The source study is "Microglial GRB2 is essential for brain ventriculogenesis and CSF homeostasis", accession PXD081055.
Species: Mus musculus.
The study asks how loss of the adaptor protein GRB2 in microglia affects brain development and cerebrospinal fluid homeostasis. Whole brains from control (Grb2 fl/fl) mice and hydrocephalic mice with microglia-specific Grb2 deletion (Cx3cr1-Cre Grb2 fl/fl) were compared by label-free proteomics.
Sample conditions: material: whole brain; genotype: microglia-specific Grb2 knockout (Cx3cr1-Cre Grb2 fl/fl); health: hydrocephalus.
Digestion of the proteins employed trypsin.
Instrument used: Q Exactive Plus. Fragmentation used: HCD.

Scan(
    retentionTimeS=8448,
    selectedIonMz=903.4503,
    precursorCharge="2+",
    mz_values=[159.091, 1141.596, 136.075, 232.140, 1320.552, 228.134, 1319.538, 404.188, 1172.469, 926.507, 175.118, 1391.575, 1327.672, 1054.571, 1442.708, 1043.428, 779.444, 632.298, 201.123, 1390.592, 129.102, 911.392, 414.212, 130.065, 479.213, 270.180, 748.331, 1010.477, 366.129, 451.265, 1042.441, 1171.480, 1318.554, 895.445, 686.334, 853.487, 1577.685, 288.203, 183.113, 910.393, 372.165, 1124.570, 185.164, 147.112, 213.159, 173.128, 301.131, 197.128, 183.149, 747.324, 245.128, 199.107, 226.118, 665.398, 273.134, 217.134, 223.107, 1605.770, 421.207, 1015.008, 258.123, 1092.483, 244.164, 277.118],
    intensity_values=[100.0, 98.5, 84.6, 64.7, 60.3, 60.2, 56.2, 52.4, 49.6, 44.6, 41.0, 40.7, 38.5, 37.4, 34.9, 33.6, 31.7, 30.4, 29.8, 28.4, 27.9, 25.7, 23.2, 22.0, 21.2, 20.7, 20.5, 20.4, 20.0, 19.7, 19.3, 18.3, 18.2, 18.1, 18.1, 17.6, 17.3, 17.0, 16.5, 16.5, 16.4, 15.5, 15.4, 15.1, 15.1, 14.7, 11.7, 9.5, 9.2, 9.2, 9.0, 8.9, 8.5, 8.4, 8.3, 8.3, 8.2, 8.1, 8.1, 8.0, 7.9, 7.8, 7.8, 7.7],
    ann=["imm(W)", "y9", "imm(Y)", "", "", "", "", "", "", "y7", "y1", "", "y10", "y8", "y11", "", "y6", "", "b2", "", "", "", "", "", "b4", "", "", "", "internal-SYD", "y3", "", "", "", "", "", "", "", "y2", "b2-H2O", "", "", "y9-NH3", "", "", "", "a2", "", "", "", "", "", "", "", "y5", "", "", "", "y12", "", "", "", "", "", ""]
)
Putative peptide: LSYDWSQFNTLYLR
P(correct): 99%
Chemical formula: C85H120N20O24
Monoisotopic mass: 1804.8784 Da
Bonds covered: 11 of 13
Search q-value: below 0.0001
Protein: Complex I intermediate-associated protein 30, mitochondrial (Ndufaf1, Q9CWX2)
Organism: Mus musculus
Precursor neutral mass: 1804.886 Da
Residues the ladder does not order: L1-S2, T10-L11